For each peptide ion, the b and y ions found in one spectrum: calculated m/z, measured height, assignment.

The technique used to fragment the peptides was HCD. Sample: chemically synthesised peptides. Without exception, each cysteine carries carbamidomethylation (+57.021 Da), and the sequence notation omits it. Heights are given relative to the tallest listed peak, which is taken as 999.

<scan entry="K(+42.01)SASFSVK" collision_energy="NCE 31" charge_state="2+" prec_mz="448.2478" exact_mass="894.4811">
<productMz>147.113 246.181 258.145 329.182 333.213 416.214 480.282 563.282 567.314 638.351 650.314 725.383</productMz>
<height>290 120 160 60 210 20 110 20 310 539 20 999</height>
<ann>"y1" "y2" "b2" "b3" "y3" "b4" "y4" "b5" "y5" "y6" "b6" "y7"</ann>
</scan>

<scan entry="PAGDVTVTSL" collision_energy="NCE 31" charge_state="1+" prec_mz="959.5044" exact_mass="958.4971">
<productMz>169.097 219.134 226.119 320.182 341.146 440.214 541.262 640.330 741.378 828.410</productMz>
<height>90 20 100 30 999 480 360 180 90 40</height>
<ann>"b2" "y2" "b3" "y3" "b4" "b5" "b6" "b7" "b8" "b9"</ann>
</scan>

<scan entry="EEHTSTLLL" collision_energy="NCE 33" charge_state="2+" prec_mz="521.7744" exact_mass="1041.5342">
<productMz>132.102 245.186 396.151 497.199 584.231 685.279 798.363 911.447</productMz>
<height>999 597 285 311 169 649 856 169</height>
<ann>"y1" "y2" "b3" "b4" "b5" "b6" "b7" "b8"</ann>
</scan>

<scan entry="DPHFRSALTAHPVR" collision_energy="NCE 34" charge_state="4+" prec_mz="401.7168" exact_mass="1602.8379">
<productMz>175.119 186.124 213.087 254.653 274.187 290.172 340.696 350.146 371.240 397.238 406.196 418.907 462.738 464.593 476.272 496.944 508.299 513.262 554.323 579.336 627.857 680.384 696.386</productMz>
<height>380 380 20 120 160 20 30 20 999 20 20 160 20 300 10 10 80 30 10 40 50 20 20</height>
<ann>"y1" "y3^2+" "b2" "y4^2+" "y2" "y5^2+" "y6^2+" "b3" "y3" "y7^2+" "b7^2+" "y11^3+" "b8^2+" "y12^3+" "y9^2+" "y13^3+" "y4" "b9^2+" "y10^2+" "y5" "y11^2+" "y6" "y12^2+"</ann>
</scan>

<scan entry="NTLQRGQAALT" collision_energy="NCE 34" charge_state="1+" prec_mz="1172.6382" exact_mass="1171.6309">
<productMz>216.098 329.182 457.241 613.342 670.363 716.405 798.422 844.464 869.459 940.496 1053.580 1058.595</productMz>
<height>689 380 280 999 450 240 190 150 220 430 879 140</height>
<ann>"b2" "b3" "b4" "b5" "b6" "y7" "b7" "y8" "b8" "b9" "b10" "y10"</ann>
</scan>

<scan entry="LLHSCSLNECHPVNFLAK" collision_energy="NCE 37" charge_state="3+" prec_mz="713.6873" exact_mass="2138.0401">
<productMz>147.113 218.150 227.175 331.234 364.234 394.737 451.266 463.266 478.302 527.753 592.345 611.297 676.298 691.414 698.329 764.882 774.358 788.466 831.380 844.898 888.414 904.914 956.943 1054.499 1085.556 1214.529 1328.642 1351.588</productMz>
<height>699 669 80 150 679 60 130 40 130 40 250 90 100 110 160 50 70 999 210 20 70 50 30 110 50 130 70 50</height>
<ann>"y1" "y2" "b2" "y3" "b3" "y7^2+" "b4" "y8^2+" "y4" "b9^2+" "y5" "b5" "b11^2+" "y6" "b6" "y13^2+" "b13^2+" "y7" "b14^2+" "y14^2+" "y15^2+" "b15^2+" "y16^2+" "b9" "y9" "b10" "y11" "b11"</ann>
</scan>

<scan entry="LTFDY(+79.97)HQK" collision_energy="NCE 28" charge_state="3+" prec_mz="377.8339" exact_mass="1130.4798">
<productMz>147.113 215.139 275.171 328.134 385.647 412.230 459.181 509.705 655.260 770.287 917.355</productMz>
<height>200 70 100 130 150 130 410 120 330 999 110</height>
<ann>"y1" "b2" "y2" "y4^2+" "y5^2+" "y3" "y6^2+" "y7^2+" "y4" "y5" "y6"</ann>
</scan>

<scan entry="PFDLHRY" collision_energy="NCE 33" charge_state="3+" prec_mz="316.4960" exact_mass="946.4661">
<productMz>182.081 238.124 245.128 294.666 338.182 352.180 360.155 425.714 475.241 588.325 703.352</productMz>
<height>30 529 40 180 490 110 170 50 999 619 699</height>
<ann>"y1" "y3^2+" "b2" "y4^2+" "y2" "y5^2+" "b3" "y6^2+" "y3" "y4" "y5"</ann>
</scan>

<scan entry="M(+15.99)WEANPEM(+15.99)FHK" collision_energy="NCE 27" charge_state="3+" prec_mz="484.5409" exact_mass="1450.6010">
<productMz>147.113 284.172 289.641 334.122 402.689 431.240 459.711 495.229 534.202 559.750 578.276 648.245 652.790 707.318 804.371 918.414 989.451</productMz>
<height>160 70 20 210 999 60 130 110 150 240 370 250 150 140 450 40 30</height>
<ann>"y1" "y2" "y4^2+" "b2" "y6^2+" "y3" "y7^2+" "y8^2+" "b4" "y9^2+" "y4" "b5" "y10^2+" "y5" "y6" "y7" "y8"</ann>
</scan>

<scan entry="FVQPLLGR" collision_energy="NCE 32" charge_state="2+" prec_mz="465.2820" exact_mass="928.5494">
<productMz>175.119 229.658 232.140 247.144 278.184 345.224 375.203 458.309 555.361 683.420 782.488</productMz>
<height>40 10 140 150 40 80 50 90 999 340 30</height>
<ann>"y1" "y4^2+" "y2" "b2" "y5^2+" "y3" "b3" "y4" "y5" "y6" "y7"</ann>
</scan>

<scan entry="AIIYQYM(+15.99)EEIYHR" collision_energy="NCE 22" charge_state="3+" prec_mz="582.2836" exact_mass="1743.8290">
<productMz>175.119 185.128 298.213 312.178 475.241 578.758 588.325 642.788 724.319 780.861 846.410 1156.509 1157.518</productMz>
<height>20 340 100 20 40 90 20 180 669 999 10 20 10</height>
<ann>"y1" "b2" "b3" "y2" "y3" "y8^2+" "y4" "y9^2+" "y10^2+" "y11^2+" "y6" "y8" "b9"</ann>
</scan>

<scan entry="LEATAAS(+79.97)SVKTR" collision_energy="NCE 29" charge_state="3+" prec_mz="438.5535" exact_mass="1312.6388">
<productMz>175.119 243.134 276.167 314.171 404.262 450.221 500.745 503.330 536.263 557.293 570.271 590.362 600.785 757.360 899.435</productMz>
<height>180 999 150 80 210 200 210 110 340 70 130 160 110 130 70</height>
<ann>"y1" "b2" "y2" "b3" "y3" "y8^2+" "y9^2+" "y4" "y10^2+" "b6" "b11^2+" "y5" "y11^2+" "y6" "y8"</ann>
</scan>

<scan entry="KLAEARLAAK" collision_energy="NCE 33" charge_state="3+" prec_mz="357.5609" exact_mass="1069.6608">
<productMz>147.113 218.150 242.186 289.187 313.223 315.208 335.206 379.730 391.748 402.271 415.248 427.266 442.266 462.785 471.790 558.372 629.409 758.452 829.489</productMz>
<height>804 292 73 98 49 292 73 146 24 73 756 73 49 49 341 73 634 829 999</height>
<ann>"y1" "y2" "b2" "y3" "b3" "y6^2+" "b6^2+" "y7^2+" "b7^2+" "y4" "y8^2+" "b8^2+" "b4" "b9^2+" "y9^2+" "y5" "y6" "y7" "y8"</ann>
</scan>

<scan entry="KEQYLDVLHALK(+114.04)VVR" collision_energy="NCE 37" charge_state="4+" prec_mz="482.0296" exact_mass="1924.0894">
<productMz>175.119 258.145 274.187 373.256 386.203 468.791 525.333 549.267 563.798 574.867 599.317 615.394 632.380 728.478 777.378 799.515 936.574 989.530</productMz>
<height>500 100 210 330 290 609 110 669 120 110 120 180 330 410 160 999 370 70</height>
<ann>"y1" "b2" "y2" "y3" "b3" "y7^2+" "y8^2+" "b4" "b9^2+" "y9^2+" "b10^2+" "y4" "y10^2+" "y5" "b6" "y6" "y7" "b8"</ann>
</scan>